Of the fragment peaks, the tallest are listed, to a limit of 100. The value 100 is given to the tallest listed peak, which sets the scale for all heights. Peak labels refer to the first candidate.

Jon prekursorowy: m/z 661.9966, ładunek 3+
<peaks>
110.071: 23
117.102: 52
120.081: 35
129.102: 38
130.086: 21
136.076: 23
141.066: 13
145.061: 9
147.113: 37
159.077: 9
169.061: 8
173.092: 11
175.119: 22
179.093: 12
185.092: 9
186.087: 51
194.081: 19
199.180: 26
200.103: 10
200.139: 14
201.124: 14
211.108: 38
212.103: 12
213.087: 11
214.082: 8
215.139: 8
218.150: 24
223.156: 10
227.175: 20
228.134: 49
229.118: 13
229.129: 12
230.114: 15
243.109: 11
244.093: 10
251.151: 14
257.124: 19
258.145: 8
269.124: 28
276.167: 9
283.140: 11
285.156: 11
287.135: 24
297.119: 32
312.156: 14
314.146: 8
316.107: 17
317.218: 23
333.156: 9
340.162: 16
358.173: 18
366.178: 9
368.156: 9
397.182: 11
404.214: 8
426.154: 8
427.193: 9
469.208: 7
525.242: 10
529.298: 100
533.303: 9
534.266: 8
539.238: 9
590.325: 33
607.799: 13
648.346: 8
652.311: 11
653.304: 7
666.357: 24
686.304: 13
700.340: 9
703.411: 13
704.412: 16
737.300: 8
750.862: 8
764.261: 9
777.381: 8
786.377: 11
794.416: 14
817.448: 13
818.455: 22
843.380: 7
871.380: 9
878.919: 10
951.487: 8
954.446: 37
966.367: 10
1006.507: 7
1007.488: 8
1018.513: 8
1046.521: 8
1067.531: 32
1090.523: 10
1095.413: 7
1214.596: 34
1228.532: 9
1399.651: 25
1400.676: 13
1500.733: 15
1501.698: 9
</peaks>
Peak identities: {"147.113": "y1 +K", "218.150": "y2 +A", "317.218": "y3 +V", "529.298": "y5 +PD", "666.357": "y6 +H", "794.416": "y7 +Q", "954.446": "y8 +C[Carbamidomethyl]", "1067.531": "y9 +L", "534.266": "y9 2+", "1214.596": "y10 +F", "607.799": "y10 2+", "700.340": "y12 2+ +GQ", "1500.733": "y13 +T", "750.862": "y13 2+", "786.377": "y14 2+ +A", "878.919": "y17 2+ +GGA", "228.134": "b2 +VQ", "285.156": "b3 +G", "129.102": "y1-H2O", "130.086": "y1-NH3", "201.124": "y2-NH3", "648.346": "y6-H2O", "777.381": "y7-NH3", "469.208": "y8-NH3 2+", "211.108": "b2-NH3", "200.139": "a2", "186.087": "internal-GGA", "200.103": "internal-GAA", "212.103": "internal-ATG-H2O", "230.114": "internal-ATG", "243.109": "internal-QGG", "257.124": "internal-GGAA", "269.124": "internal-TGQ-H2O", "287.135": "internal-TGQ", "312.156": "internal-PDV", "314.146": "internal-QGGA", "333.156": "internal-GQF", "358.173": "internal-ATGQ", "426.154": "internal-C[Carbamidomethyl]QH", "539.238": "internal-LC[Carbamidomethyl]QH", "110.071": "immonium H", "120.081": "immonium F"}
Top candidate: VQGGAATGQFLC[Carbamidomethyl]QHPDVAK
Match probability: 0.99
Modified residues: carbamidomethylation on C12 | Elemental formula: C85H134N26O27S | Mass error: +2.4 ppm | Bonds covered: 14 of 18 | From protein: 4-trimethylaminobutyraldehyde dehydrogenase (ALDH9A1, P49189) | Position in protein: 209-227 | Taxon: Homo sapiens | Measured neutral mass: 1982.968 Da | Stretches of unproven order: V1-Q2, G4-A5, G8-Q9, P15-D16

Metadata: Organism: Homo sapiens. Fragmented by HCD.